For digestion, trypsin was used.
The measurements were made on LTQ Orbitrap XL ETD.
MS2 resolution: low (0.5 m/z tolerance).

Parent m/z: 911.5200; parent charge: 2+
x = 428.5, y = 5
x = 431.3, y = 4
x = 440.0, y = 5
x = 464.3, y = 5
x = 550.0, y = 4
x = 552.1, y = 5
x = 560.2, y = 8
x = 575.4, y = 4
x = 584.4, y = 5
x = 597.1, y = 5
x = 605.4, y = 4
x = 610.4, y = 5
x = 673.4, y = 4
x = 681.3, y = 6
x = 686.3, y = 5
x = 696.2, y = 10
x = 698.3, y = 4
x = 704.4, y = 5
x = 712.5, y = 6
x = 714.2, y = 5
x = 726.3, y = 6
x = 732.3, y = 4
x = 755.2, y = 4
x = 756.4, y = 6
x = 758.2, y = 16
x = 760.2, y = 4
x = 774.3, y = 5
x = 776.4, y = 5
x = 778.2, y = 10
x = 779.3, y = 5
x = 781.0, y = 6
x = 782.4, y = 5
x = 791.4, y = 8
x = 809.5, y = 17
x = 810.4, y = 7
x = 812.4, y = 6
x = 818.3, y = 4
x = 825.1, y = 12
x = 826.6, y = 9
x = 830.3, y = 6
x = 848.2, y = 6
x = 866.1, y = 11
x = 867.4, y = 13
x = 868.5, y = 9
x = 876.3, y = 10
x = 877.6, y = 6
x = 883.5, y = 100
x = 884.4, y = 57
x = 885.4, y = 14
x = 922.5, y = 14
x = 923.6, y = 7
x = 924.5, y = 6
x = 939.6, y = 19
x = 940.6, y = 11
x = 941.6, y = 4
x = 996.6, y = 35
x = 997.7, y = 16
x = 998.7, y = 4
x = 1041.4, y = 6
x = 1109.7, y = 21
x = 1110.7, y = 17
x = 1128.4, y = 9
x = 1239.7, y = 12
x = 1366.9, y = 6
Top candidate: IDNLQELLPILENVAK
Certainty: almost certain, 99%
Modified residues: none; Chemical formula: C82H140N20O26; Theoretical neutral mass: 1821.0248 Da; Intensity explained: 56%; Order not fixed by the main ion series: I1-L4, P9-I10, N13-K16
Marked peaks:
mz,ion
431.3,y(4)
560.2,y(5)
673.4,y(6)
883.5,y(8)
996.6,y(9)
1109.7,y(10)
1366.9,y(12)
584.4,b(5)
826.6,b(7)
939.6,b(8)
696.2,b(6)-NH3
809.5,b(7)-NH3
922.5,b(8)-NH3
810.4,b(7)-NH3 iso1
884.4,y(8) iso1
923.6,b(8)-NH3 iso1
940.6,b(8) iso1
997.7,y(9) iso1
1110.7,y(10) iso1